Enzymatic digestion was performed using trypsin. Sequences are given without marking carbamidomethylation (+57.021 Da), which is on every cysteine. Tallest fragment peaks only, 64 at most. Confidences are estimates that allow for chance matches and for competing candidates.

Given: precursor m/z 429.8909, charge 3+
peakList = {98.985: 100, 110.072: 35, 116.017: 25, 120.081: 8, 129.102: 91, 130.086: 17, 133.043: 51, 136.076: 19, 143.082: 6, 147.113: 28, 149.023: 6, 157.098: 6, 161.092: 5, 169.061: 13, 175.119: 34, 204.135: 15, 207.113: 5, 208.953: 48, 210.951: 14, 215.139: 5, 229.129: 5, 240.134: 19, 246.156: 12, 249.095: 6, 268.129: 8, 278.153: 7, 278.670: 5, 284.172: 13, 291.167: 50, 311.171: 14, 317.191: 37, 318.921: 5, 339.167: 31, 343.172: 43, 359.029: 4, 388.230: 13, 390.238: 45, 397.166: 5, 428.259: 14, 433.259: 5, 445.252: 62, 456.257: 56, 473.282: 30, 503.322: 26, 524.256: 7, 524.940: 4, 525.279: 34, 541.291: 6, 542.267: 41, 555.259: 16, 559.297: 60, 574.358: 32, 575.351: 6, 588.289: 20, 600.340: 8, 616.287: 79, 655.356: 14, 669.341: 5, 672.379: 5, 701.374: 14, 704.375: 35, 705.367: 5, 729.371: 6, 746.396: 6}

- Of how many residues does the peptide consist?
  The peptide has 12 residues.

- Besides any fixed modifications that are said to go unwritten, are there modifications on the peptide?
  No modifications to list.

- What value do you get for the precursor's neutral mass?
  The value is 1286.651 Da, the product of (m/z − 1.00728) and 3.

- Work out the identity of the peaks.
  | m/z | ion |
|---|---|
| 175.119 | y1 +R |
| 246.156 | y2 +A |
| 317.191 | y3 +A |
| 388.230 | y4 +A |
| 445.252 | y5 +G |
| 559.297 | y6 +N |
| 672.379 | y7 +I |
| 343.172 | b3 +RGE |
| 456.257 | b4 +I |
| 616.287 | b5 +C |
| 729.371 | b6 +I |
| 229.129 | y2-NH3 |
| 542.267 | y6-NH3 |
| 655.356 | y7-NH3 |
| 428.259 | a4 |
| 588.289 | a5 |
| 701.374 | a6 |
| 133.043 | imm C(cam) |

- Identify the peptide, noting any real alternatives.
  RGEICINGAAAR
Confidence: very high, 99%
Also possible: none

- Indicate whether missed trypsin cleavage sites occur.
  The chain stayed uncut after R1, which makes 1.

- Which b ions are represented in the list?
  b3, b4, b5 and b6.